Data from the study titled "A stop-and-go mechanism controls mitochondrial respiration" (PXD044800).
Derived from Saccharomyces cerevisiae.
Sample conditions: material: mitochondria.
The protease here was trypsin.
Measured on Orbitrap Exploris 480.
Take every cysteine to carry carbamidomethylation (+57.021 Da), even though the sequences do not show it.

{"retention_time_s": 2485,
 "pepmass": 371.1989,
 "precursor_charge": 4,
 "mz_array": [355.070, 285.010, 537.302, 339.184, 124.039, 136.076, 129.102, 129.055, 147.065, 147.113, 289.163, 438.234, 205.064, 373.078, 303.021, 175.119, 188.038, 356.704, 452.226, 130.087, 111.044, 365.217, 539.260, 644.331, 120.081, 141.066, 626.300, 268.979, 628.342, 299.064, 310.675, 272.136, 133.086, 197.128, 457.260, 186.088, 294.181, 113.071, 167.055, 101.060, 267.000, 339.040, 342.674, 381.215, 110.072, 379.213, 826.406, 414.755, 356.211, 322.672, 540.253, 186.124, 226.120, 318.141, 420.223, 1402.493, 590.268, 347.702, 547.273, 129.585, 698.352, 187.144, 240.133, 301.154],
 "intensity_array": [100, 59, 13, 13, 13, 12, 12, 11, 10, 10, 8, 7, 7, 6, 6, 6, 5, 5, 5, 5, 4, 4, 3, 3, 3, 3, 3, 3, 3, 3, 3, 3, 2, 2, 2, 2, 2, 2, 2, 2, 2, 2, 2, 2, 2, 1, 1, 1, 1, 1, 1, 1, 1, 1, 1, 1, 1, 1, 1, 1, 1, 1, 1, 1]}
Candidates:
  KGDKNTIVSSYNR 90%
Calculated monoisotopic mass: 1480.7634 Da | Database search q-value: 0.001 | Source protein: Aconitate hydratase, mitochondrial (ACO1, P19414) | Protein's organism: Saccharomyces cerevisiae | Observed mass: 1480.766 Da | Residues the ladder does not order: K1-G2, K4-T6
Labelled peaks:
* 136.076 = immonium Y
* 175.119 = y1
* 186.124 = b2
* 272.136 = y2-NH3
* 289.163 = y2
* 301.154 = b3
* 322.672 = b6++
* 379.213 = b7++
* 452.226 = y3
* 539.260 = y4
* 626.300 = y5
* 644.331 = b6